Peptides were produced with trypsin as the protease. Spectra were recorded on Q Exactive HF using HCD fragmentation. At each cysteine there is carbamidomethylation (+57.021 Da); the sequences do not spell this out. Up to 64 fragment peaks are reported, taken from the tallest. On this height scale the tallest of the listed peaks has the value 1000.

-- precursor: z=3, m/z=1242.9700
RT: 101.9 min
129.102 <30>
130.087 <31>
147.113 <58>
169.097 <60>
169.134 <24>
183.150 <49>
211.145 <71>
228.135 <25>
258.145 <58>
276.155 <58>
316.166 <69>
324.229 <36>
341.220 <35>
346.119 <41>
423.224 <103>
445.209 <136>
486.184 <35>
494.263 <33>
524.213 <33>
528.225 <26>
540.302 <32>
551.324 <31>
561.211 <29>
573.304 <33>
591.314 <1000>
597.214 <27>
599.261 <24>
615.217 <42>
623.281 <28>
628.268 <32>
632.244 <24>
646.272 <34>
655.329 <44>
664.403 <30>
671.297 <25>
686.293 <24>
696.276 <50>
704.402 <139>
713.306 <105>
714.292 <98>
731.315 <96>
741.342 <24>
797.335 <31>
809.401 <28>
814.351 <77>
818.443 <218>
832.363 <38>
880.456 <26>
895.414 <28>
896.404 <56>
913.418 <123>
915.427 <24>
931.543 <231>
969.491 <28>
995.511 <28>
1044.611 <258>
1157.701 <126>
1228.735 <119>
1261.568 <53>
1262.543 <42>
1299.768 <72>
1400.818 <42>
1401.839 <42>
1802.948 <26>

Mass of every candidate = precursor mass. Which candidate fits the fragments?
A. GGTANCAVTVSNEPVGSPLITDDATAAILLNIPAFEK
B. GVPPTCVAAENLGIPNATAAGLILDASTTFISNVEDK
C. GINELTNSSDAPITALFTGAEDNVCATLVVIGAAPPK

Candidate A. The b and y ions that match come to 18 for A, 1 for B and 2 for C.

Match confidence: 99%
Identified fragments:
147.113,y1 +K
276.155,y2 +E
423.224,y3 +F
494.263,y4 +A
591.314,y5 +P
704.402,y6 +I
818.443,y7 +N
1044.611,y9 +LL
1157.701,y10 +I
1228.735,y11 +A
1299.768,y12 +A
1400.818,y13 +T
1802.948,y17
561.211,b6
632.244,b7 +A
731.315,b8 +V
832.363,b9 +T
1261.568,b13
129.102,y1-H2O
130.087,y1-NH3
258.145,y2-H2O
573.304,y5-H2O
615.217,b7-NH3
713.306,b8-H2O
714.292,b8-NH3
814.351,b9-H2O
913.418,b10-H2O
169.097,internal-PA
183.150,internal-PL-CO
211.145,internal-PL
228.135,internal-LN
316.166,internal-PAF
324.229,internal-PLI
341.220,internal-LLN
346.119,internal-ANC
445.209,internal-PAFE
540.302,internal-PLITD
551.324,internal-PVGSPL
655.329,internal-PLITDD